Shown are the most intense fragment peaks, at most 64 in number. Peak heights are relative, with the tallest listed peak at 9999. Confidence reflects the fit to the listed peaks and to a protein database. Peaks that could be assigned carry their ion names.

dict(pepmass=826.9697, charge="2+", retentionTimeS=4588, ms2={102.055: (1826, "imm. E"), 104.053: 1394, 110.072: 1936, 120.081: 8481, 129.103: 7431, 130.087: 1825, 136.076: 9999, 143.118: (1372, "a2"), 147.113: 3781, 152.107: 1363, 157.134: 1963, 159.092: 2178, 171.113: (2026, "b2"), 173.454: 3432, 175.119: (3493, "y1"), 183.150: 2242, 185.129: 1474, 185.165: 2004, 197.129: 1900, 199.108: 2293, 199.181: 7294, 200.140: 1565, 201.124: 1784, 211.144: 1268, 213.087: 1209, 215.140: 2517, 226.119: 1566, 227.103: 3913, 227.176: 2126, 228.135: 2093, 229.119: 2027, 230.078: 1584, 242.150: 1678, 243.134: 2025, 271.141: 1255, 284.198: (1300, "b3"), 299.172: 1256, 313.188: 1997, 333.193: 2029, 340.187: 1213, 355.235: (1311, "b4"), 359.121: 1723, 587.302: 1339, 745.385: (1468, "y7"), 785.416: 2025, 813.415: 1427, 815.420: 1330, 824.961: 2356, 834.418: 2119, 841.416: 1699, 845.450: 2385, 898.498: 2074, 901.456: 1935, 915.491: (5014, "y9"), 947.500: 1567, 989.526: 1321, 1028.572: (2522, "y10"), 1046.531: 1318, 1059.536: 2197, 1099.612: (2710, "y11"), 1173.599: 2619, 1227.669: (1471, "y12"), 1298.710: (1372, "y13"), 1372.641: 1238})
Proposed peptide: IGIAAQALGIAEGALER [50%]; IGIAAQALGLAEGALER [50%]
Mass alone cannot separate the I and L versions.

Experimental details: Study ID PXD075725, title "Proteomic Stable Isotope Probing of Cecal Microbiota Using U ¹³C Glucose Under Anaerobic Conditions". Sample conditions: organism: mouse cecal microbiota; treatment: 100% U-13C glucose labelling; medium: deoxygenated M9 medium with 0.3 g/L sodium thioglycolate; setting: anaerobic incubation. For digestion, trypsin was used. Spectra were recorded on Orbitrap Fusion Lumos using HCD fragmentation.